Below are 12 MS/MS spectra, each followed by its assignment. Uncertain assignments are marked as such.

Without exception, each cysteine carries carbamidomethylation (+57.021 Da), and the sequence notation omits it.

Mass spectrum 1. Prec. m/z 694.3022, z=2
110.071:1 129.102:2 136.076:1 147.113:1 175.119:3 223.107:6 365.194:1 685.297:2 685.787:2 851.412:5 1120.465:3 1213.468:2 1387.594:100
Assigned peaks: Y immonium at 136.076; y1 at 175.119; a2 at 223.107; precursor-H2O++ at 685.297; precursor-NH3++ at 685.787; y8 at 851.412; y12-NH3 at 1120.465; b13 at 1213.468; precursor at 1387.594
Best candidate: SYGGGDRGYGGGER (weak)

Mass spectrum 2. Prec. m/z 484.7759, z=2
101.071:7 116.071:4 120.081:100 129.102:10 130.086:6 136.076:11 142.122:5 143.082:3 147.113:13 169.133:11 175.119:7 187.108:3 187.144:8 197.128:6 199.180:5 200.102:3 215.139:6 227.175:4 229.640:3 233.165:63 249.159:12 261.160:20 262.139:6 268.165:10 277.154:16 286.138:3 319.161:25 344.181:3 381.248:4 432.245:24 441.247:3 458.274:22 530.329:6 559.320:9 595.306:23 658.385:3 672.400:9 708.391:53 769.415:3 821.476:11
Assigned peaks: F immonium at 120.081; y1-H2O at 129.102; y1-NH3 at 130.086; Y immonium at 136.076; y1 at 147.113; internal LL-CO at 199.180; internal LL at 227.175; a2 at 233.165; internal LY-CO at 249.159; b2 at 261.160; y2 at 262.139; internal LY at 277.154; internal LGD at 286.138; y3 at 319.161; y4 at 432.245; y5 at 595.306; y6 at 708.391; y7 at 821.476
Best candidate: FLLYLGDK (very strong)

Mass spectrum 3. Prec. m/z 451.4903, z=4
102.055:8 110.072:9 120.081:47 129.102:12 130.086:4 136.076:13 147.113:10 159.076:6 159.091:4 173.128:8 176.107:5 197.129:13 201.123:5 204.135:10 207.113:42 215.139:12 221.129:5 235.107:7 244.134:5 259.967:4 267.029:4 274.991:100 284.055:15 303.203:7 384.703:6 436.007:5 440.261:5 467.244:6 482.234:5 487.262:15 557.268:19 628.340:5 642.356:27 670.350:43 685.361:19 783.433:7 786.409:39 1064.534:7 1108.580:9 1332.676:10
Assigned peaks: E immonium at 102.055; H immonium at 110.072; F immonium at 120.081; y1-H2O at 129.102; y1-NH3 at 130.086; y1 at 147.113; internal TG at 159.076; internal LS-CO at 173.128; internal LS at 201.123; y2 at 204.135; internal SF-CO at 207.113; internal SF at 235.107; y3 at 303.203; y8-H2O++ at 384.703; y4 at 440.261; y9++ at 467.244; b4-H2O at 482.234; b5 at 557.268; y6 at 628.340; a6 at 642.356; b6 at 670.350; y7 at 685.361; b7 at 783.433; y8 at 786.409
Best candidate: DERVGLLSFTGSTHVGK (very strong)

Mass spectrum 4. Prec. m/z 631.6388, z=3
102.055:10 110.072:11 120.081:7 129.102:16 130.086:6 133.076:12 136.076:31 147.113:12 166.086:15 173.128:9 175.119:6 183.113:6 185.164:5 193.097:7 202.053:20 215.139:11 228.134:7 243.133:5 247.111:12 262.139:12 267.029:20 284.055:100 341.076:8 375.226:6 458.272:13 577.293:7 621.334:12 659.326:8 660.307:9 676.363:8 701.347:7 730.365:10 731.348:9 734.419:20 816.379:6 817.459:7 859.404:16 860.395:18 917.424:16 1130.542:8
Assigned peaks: E immonium at 102.055; H immonium at 110.072; y1-H2O at 129.102; y1-NH3 at 130.086; Y immonium at 136.076; y1 at 147.113; y2 at 262.139; y3 at 375.226; b7-H2O at 659.326; b7-NH3 at 660.307; y5 at 701.347; b8-H2O at 730.365; b8-NH3 at 731.348; y6 at 816.379; b9-H2O at 859.404; b9-NH3 at 860.395; y7 at 917.424
Best candidate: QPIHSGGAEVTDYYIDK (strong)

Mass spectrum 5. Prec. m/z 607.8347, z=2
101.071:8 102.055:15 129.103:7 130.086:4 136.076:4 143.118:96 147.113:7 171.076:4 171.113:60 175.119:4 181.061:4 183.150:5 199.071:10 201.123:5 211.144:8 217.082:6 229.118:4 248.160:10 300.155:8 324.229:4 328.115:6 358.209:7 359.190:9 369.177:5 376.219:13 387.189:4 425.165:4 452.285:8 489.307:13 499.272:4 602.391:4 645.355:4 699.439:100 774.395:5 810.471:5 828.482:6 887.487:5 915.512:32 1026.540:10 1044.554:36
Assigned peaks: Q immonium at 101.071; E immonium at 102.055; y1-H2O at 129.103; y1-NH3 at 130.086; a2 at 143.118; y1 at 147.113; b2 at 171.113; internal PL-CO at 183.150; internal ES-H2O at 199.071; internal VE-CO at 201.123; internal PL at 211.144; internal ES at 217.082; internal VE at 229.118; y2 at 248.160; b3 at 300.155; internal PLL at 324.229; y3-H2O at 358.209; y3-NH3 at 359.190; b4-H2O at 369.177; y3 at 376.219; b4 at 387.189; internal PLLQ at 452.285; y4 at 489.307; y5 at 602.391; y6 at 699.439; y7-H2O at 810.471; y7 at 828.482; y8 at 915.512; y9-H2O at 1026.540; y9 at 1044.554
Best candidate: AVESEPLLQTK (very strong)

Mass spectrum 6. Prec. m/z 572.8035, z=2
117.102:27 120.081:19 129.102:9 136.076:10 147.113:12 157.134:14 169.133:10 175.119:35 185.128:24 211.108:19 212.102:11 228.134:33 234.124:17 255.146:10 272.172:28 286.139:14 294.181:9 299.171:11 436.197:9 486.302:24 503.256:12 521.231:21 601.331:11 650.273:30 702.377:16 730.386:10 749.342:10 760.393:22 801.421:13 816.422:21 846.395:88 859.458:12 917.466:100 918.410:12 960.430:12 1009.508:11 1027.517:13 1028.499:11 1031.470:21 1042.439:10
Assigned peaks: y1 at 175.119; b2-NH3 at 211.108; b2 at 228.134; y2-NH3 at 255.146; y2 at 272.172; y4 at 486.302; y5 at 601.331; y6 at 702.377; y7 at 816.422; y8 at 917.466; y9-H2O at 1027.517; y9-NH3 at 1028.499
Best candidate: VQTNTDTIPR (very strong)

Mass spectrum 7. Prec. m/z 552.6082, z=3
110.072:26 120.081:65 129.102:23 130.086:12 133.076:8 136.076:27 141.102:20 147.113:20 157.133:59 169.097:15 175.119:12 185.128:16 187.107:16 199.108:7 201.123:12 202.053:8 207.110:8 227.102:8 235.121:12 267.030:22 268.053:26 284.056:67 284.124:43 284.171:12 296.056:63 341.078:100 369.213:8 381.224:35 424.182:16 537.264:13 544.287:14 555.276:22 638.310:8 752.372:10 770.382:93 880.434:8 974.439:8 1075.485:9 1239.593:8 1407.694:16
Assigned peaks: H immonium at 110.072; y1-H2O at 129.102; y1-NH3 at 130.086; Y immonium at 136.076; y1 at 147.113; a2 at 157.133; b2 at 185.128; internal PAD at 284.124; y2 at 284.171; y3 at 381.224; y4 at 544.287; internal PADITG at 555.276; y6-H2O at 752.372; y6 at 770.382; y8 at 974.439; y9 at 1075.485; y11-CH4SO at 1239.593; y13-CH4SO at 1407.694
Best candidate: ALPADITGM[Oxidation]PEYPHK (very strong)

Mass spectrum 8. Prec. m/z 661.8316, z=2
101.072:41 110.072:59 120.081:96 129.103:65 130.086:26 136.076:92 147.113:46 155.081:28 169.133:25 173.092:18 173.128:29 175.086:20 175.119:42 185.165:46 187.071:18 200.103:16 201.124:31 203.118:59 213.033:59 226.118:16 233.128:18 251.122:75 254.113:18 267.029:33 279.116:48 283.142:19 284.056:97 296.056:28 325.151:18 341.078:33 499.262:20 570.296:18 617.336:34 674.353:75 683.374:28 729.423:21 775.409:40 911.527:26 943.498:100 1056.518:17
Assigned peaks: Q immonium at 101.072; H immonium at 110.072; F immonium at 120.081; y1-H2O at 129.103; y1-NH3 at 130.086; Y immonium at 136.076; y1 at 147.113; a2 at 251.122; b2 at 279.116; y4 at 499.262; y5 at 570.296; y6 at 683.374; y8 at 943.498
Best candidate: FMTPYLAHSQK (very strong)

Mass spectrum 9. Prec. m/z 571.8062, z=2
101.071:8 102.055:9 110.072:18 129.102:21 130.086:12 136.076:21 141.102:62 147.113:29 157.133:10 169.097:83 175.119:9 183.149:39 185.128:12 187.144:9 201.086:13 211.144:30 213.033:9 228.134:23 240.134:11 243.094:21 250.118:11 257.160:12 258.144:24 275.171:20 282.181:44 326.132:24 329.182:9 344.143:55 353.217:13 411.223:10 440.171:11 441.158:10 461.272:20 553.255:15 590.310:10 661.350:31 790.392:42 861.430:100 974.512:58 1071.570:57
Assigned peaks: Q immonium at 101.071; E immonium at 102.055; y1-H2O at 129.102; y1-NH3 at 130.086; a2 at 141.102; y1 at 147.113; internal LA-CO at 157.133; b2 at 169.097; internal PL-CO at 183.149; internal LA at 185.128; internal AE at 201.086; internal PL at 211.144; internal VQ at 228.134; y2-H2O at 257.160; y2-NH3 at 258.144; y2 at 275.171; b3 at 282.181; b4 at 353.217; internal PLAE at 411.223; y4 at 461.272; y5 at 590.310; y6 at 661.350; y7 at 790.392; y8 at 861.430; y9 at 974.512; y10 at 1071.570
Best candidate: APLAEAESVQK (very strong)

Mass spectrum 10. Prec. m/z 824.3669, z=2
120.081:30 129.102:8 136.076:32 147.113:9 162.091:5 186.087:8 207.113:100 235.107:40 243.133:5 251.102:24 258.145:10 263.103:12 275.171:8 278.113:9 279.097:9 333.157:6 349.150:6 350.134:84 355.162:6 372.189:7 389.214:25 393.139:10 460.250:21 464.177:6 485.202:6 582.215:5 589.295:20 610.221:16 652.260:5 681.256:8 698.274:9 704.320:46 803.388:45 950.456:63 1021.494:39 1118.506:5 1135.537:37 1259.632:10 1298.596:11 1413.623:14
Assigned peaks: F immonium at 120.081; y1-H2O at 129.102; Y immonium at 136.076; y1 at 147.113; internal NA at 186.087; a2 at 207.113; b2 at 235.107; internal DY-CO at 251.102; y2-NH3 at 258.145; internal FD at 263.103; y2 at 275.171; internal YN at 278.113; internal DY at 279.097; internal NAF at 333.157; internal YNA at 349.150; b3 at 350.134; y3-NH3 at 372.189; y3 at 389.214; internal DYN at 393.139; y4 at 460.250; internal DYNA at 464.177; y5 at 589.295; b6-NH3 at 681.256; b6 at 698.274; y6 at 704.320; y7 at 803.388; y8 at 950.456; y9 at 1021.494; y10-NH3 at 1118.506; y10 at 1135.537; y11 at 1298.596; y12 at 1413.623
Best candidate: SFDYNAFVDEANQK (very strong)

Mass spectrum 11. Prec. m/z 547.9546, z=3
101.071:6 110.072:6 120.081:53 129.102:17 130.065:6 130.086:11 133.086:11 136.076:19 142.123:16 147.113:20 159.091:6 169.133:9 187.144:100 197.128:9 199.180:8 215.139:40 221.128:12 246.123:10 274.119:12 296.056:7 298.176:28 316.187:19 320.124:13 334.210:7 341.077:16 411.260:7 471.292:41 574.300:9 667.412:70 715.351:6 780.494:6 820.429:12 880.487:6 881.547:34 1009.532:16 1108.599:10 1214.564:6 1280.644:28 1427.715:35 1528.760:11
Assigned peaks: F immonium at 120.081; y1-H2O at 129.102; y1-NH3 at 130.086; Y immonium at 136.076; y1 at 147.113; a2 at 187.144; b2-H2O at 197.128; b2 at 215.139; internal FGD at 320.124; a3 at 334.210; y7 at 880.487; y8 at 1009.532; y9 at 1108.599; y11 at 1280.644; y12 at 1427.715; y13 at 1528.760
Best candidate: LTFGDVEALRTYEK (very strong)

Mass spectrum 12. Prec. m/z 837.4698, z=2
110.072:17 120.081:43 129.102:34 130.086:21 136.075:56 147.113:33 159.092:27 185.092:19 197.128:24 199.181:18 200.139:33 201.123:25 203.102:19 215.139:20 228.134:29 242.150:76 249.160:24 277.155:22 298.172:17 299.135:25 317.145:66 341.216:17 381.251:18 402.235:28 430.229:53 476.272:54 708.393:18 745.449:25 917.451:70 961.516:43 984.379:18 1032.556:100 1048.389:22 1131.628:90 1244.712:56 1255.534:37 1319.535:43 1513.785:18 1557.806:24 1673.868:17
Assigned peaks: y1-H2O at 129.102; y1-NH3 at 130.086; y1 at 147.113; b2-H2O at 185.092; internal NI-CO at 200.139; internal SI at 201.123; b2 at 203.102; internal NI at 228.134; b3-H2O at 299.135; b3 at 317.145; internal NIL at 341.216; a4 at 402.235; b4 at 430.229; y4 at 476.272; y7 at 745.449; y9 at 961.516; y10 at 1032.556; y11 at 1131.628; y12 at 1244.712
Best candidate: TTNILVASEGIVSIEK (very strong)

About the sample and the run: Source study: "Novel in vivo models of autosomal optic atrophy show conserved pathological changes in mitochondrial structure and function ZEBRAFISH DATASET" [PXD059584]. The sample material stems from Danio rerio. Cleaved with trypsin. Instrument of acquisition: Q Exactive. Multiply charged fragments may be listed at their singly charged m/z, since the data were charge-deconvoluted.